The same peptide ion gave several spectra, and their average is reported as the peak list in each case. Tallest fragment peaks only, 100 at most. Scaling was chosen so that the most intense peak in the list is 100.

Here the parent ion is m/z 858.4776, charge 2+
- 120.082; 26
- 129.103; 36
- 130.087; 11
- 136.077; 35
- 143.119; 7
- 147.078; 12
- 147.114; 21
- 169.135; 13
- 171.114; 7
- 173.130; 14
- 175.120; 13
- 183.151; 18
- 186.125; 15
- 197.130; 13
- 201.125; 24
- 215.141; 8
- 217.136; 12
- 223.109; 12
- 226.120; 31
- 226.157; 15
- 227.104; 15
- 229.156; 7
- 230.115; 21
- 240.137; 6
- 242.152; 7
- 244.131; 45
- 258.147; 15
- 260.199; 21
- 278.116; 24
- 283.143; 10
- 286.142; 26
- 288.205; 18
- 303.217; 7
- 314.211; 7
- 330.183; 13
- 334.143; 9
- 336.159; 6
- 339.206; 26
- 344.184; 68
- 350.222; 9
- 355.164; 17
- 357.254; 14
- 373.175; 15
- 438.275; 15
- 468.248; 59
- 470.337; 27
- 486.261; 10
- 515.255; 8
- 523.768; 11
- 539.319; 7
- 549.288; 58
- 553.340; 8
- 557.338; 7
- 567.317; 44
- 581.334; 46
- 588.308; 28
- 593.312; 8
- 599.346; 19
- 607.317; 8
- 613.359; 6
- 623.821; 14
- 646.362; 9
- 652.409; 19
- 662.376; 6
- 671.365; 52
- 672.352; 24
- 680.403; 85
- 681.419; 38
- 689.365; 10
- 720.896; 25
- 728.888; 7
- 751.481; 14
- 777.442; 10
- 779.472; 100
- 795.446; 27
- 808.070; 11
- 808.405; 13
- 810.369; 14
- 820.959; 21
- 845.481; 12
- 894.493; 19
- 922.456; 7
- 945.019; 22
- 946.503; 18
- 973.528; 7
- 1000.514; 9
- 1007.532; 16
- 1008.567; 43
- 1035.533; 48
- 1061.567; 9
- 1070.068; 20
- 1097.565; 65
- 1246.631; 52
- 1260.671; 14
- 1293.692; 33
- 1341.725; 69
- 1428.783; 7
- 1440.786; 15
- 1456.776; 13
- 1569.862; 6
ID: FSFRAPESLPNPLLK
Conf.: 90%
Mods: none | Calculated monoisotopic mass: 1714.9406 Da | Backbone bonds with an ion: 6 of 14 | Source protein: Probable ATP-binding protein YheS (yheS, P63389) | Location: 300-314
Fragment assignments:
y1: 147.114
y2: 260.199
y4: 470.337
b8: 922.456
b9: 1035.533
b11: 1246.631
b11++: 623.821
b12++: 672.352
b13: 1456.776
b13++: 728.888
b14: 1569.862
y1-H2O: 129.103
y1-NH3: 130.087
y11-NH3++: 581.334
a9: 1007.532
a13: 1428.783
imm F: 120.082

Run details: The sample originates from Escherichia coli. The fragmentation method was HCD.